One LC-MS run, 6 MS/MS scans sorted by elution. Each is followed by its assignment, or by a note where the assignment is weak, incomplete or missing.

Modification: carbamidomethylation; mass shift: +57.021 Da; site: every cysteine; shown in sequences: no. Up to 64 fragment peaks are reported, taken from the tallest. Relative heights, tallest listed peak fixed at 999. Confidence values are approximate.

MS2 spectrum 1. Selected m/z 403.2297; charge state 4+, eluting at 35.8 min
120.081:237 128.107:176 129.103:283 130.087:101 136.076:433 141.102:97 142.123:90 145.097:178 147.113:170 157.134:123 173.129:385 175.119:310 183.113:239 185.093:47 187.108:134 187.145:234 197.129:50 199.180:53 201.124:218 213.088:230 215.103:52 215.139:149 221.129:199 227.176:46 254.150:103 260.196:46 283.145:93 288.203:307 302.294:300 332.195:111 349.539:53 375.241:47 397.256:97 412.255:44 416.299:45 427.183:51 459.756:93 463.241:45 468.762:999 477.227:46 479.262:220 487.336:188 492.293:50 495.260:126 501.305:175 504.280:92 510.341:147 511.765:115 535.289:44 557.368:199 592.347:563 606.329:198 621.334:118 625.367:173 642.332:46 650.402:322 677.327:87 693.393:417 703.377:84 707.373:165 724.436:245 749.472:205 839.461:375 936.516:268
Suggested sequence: VPKISM[Oxidation]PDVDLHLK with an M+2 precursor, 0.98
Modified residues: oxidation on M6 | Molecular formula: C72H122N18O21S | Matched intensity: 32% | Order not shown by the fragments: V1-P2, I4-M6
Interpreted peaks:
120.081 237 ?
128.107 176 ?
129.103 283 y1-H2O
130.087 101 y1-NH3
136.076 433 ?
141.102 97 ?
142.123 90 ?
145.097 178 ?
147.113 170 y1
157.134 123 ?
173.129 385 ?
175.119 310 ?
183.113 239 ?
185.093 47 ?
187.108 134 ?
187.145 234 ?
197.129 50 b2
199.180 53 ?
201.124 218 ?
213.088 230 ?
215.103 52 ?
215.139 149 ?
221.129 199 ?
227.176 46 ?
254.150 103 ?
260.196 46 y2
283.145 93 ?
288.203 307 ?
302.294 300 ?
332.195 111 ?
349.539 53 ?
375.241 47 ?
397.256 97 y3
412.255 44 ?
416.299 45 ?
427.183 51 int(PDVD)
459.756 93 y8-H2O++
463.241 45 ?
468.762 999 y8++
477.227 46 ?
479.262 220 int(DLHL)
487.336 188 ?
492.293 50 ?
495.260 126 ?
501.305 175 ?
504.280 92 ?
510.341 147 y4
511.765 115 ?
535.289 44 ?
557.368 199 ?
592.347 563 ?
606.329 198 b11++
621.334 118 ?
625.367 173 y5
642.332 46 y11++
650.402 322 ?
677.327 87 int(PDVDLH)
693.393 417 ?
703.377 84 ?
707.373 165 ?
724.436 245 y6
749.472 205 ?
839.461 375 y7
936.516 268 y8

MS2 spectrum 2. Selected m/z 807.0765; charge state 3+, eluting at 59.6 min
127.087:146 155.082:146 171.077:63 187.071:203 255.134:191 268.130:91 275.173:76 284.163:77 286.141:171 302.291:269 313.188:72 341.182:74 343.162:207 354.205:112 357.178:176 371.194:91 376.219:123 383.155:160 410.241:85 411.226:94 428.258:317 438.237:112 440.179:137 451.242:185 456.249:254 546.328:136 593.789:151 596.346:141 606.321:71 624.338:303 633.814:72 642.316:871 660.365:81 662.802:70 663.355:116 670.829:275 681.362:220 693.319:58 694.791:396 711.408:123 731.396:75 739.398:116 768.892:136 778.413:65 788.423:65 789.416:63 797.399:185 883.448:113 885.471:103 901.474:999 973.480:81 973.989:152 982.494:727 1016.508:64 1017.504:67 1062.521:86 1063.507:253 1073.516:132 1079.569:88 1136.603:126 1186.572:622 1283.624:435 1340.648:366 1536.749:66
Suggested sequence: no peptide assigned

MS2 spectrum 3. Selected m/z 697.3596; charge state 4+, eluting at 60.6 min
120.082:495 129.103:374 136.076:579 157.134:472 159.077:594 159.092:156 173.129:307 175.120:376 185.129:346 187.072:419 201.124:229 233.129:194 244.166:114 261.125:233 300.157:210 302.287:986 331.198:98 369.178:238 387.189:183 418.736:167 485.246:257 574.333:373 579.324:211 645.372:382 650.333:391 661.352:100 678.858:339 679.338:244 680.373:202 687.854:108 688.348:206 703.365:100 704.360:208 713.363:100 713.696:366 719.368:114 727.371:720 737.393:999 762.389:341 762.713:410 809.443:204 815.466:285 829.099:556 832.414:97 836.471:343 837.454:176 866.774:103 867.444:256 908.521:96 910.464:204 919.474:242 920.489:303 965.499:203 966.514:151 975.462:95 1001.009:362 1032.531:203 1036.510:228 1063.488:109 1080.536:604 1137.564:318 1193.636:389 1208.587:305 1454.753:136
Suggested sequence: DAISIFHYAKGQPYIDEVGTFKER with an M+2 precursor, 0.99
Modified residues: none | Molecular formula: C128H190N32O38 | Matched intensity: 60% | Order not shown by the fragments: D1-A2, A9-Q12, P13-Y14, F21-E23
Interpreted peaks:
120.082 495 imm(F)
129.103 374 ?
136.076 579 imm(Y)
157.134 472 int(AI-CO)
159.077 594 a2
159.092 156 ?
173.129 307 int(IS-CO)
175.120 376 y1
185.129 346 int(AI)
187.072 419 b2
201.124 229 int(IS)
233.129 194 int(PY-CO)
244.166 114 ?
261.125 233 int(PY)
300.157 210 b3
302.287 986 ?
331.198 98 ?
369.178 238 b4-H2O
387.189 183 b4
418.736 167 y7++
485.246 257 y12+++
574.333 373 ?
579.324 211 y4
645.372 382 ?
650.333 391 ?
661.352 100 ?
678.858 339 ?
679.338 244 ?
680.373 202 y5
687.854 108 ?
688.348 206 ?
703.365 100 ?
704.360 208 ?
713.363 100 y18+++
713.696 366 y18+++ iso1
719.368 114 ?
727.371 720 y12++
737.393 999 y6
762.389 341 y19+++
762.713 410 ?
809.443 204 ?
815.466 285 ?
829.099 556 y21+++
832.414 97 ?
836.471 343 y7
837.454 176 ?
866.774 103 y22+++
867.444 256 ?
908.521 96 ?
910.464 204 b16++
919.474 242 y16++
920.489 303 ?
965.499 203 y8
966.514 151 ?
975.462 95 ?
1001.009 362 y17++
1032.531 203 ?
1036.510 228 ?
1063.488 109 y9-NH3
1080.536 604 y9
1137.564 318 ?
1193.636 389 y10
1208.587 305 ?
1454.753 136 ?

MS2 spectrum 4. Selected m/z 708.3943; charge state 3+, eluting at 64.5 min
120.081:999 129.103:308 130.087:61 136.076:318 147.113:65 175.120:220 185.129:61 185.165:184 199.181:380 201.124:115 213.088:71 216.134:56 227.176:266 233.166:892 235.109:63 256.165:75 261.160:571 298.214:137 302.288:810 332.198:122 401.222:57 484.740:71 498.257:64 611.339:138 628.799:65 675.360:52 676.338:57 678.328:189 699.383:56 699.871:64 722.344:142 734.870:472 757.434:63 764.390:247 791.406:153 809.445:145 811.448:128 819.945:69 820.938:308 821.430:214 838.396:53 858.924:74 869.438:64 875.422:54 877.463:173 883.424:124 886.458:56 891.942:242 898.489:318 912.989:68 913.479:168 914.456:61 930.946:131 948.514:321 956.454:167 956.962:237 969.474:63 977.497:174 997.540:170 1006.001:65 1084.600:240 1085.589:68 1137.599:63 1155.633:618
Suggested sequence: no reliable match

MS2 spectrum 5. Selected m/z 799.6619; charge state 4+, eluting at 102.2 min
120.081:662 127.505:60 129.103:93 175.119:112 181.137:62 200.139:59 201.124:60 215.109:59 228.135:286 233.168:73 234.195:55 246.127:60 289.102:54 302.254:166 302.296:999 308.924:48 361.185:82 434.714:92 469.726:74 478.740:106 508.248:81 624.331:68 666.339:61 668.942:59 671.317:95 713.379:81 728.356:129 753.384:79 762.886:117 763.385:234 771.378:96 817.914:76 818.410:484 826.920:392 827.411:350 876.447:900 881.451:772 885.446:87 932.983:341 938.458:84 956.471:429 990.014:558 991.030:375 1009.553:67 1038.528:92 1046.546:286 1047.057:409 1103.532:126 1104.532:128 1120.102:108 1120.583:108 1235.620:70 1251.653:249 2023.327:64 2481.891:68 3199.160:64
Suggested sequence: EVKGDLENAFLNLVQCIQNKPLYFADR with an M+1 precursor, 0.70; else EVKGDLENAFLN[Deamidated]LVQCIQNKPLYFADR, 0.10
Deamidation and a 13C precursor both add about 1 Da.
Interpreted peaks (first sequence):
120.081 662 imm(F)
127.505 60 ?
129.103 93 ?
175.119 112 y1
181.137 62 ?
200.139 59 int(LN-CO)
201.124 60 a2
215.109 59 ?
228.135 286 int(LN)
233.168 73 ?
234.195 55 ?
246.127 60 ?
289.102 54 ?
302.254 166 ?
302.296 999 ?
308.924 48 ?
361.185 82 y3
434.714 92 b8-NH3++
469.726 74 b9-H2O++
478.740 106 b9++
508.248 81 y4
624.331 68 b6-H2O
666.339 61 ?
668.942 59 ?
671.317 95 y5
713.379 81 b13-H2O++
728.356 129 ?
753.384 79 b7-H2O
762.886 117 y12++
763.385 234 b14-NH3++
771.378 96 b7
817.914 76 y13-H2O++
818.410 484 y13-NH3++
826.920 392 y13++
827.411 350 ?
876.447 900 y14++
881.451 772 y7
885.446 87 b8
932.983 341 y15++
938.458 84 b9-H2O
956.471 429 b9
990.014 558 y16++
991.030 375 ?
1009.553 67 y8
1038.528 92 ?
1046.546 286 y17++
1047.057 409 y17++ iso1
1103.532 126 b10
1104.532 128 b10 iso1
1120.102 108 y18++
1120.583 108 ?
1235.620 70 ?
1251.653 249 y10
2023.327 64 ?
2481.891 68 ?
3199.160 64 ?

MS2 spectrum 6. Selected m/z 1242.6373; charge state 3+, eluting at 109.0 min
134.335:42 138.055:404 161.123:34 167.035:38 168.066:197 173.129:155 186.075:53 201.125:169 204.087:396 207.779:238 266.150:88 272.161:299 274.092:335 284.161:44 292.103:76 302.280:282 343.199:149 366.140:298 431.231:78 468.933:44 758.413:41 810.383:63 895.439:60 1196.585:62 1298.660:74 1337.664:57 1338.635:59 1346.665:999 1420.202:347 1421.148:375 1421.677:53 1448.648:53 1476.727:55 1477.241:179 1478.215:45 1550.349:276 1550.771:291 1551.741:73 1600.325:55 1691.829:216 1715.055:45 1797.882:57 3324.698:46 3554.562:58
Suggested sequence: unassigned

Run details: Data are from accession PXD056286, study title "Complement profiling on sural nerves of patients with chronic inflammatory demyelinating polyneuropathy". organism=Homo sapiens. Sample details: material: sural nerve. The digest was prepared with trypsin. Instrument: Q Exactive HF (fragmentation by HCD).